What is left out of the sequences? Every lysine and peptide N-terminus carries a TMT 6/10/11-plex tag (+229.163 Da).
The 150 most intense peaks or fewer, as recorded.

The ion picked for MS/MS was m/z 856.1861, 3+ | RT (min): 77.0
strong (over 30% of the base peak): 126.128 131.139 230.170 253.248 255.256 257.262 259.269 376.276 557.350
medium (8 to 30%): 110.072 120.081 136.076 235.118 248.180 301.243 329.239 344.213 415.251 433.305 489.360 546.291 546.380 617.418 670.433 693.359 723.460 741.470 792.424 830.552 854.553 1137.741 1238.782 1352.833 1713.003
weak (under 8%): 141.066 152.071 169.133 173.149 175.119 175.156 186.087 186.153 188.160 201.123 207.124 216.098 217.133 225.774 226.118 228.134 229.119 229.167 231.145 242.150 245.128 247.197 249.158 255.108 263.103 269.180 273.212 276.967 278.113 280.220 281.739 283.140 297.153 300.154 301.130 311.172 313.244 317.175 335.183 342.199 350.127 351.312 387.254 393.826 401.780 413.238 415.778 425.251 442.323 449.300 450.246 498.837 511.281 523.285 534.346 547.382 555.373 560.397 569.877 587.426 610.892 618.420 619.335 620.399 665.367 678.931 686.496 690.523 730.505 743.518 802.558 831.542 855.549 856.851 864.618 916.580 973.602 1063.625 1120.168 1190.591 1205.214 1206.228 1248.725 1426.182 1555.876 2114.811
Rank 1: KVGSPPITNIQGWLAGLK, probability 0.90
Formula: C111[13C]12H203N26[15N]3O29
Monoisotopic mass: 2565.5615 Da
Error: -9.7 ppm
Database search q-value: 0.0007
Protein match: Nicalin (KIW84_074386, A0A9D4VR49)
Location: 197-214
Protein's organism: Pisum sativum
Order not fixed by the main ion series: P5-I7, I10-Q11
Ion assignments: 126.128 is reporter, 131.139 is reporter, 230.170 is whole tag, 376.276 is y1, 415.778 is b4++, 489.360 is y2, 546.380 is y3, 547.382 is y3 M+1, 587.426 is b1, 610.892 is b8-H2O++, 617.418 is y4, 618.420 is y4 M+1, 686.496 is b2, 730.505 is y5, 743.518 is b3, 802.558 is a4, 830.552 is b4, 916.580 is y6, 973.602 is y7, 1137.741 is b7, 1238.782 is b8, 1352.833 is b9

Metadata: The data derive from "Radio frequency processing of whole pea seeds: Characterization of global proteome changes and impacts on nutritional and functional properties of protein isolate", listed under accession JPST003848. Derived from Lathyrus oleraceus subsp. oleraceus. Sample details: material: seed protein isolate. Enzyme used for proteolysis: trypsin. Run on Q Exactive.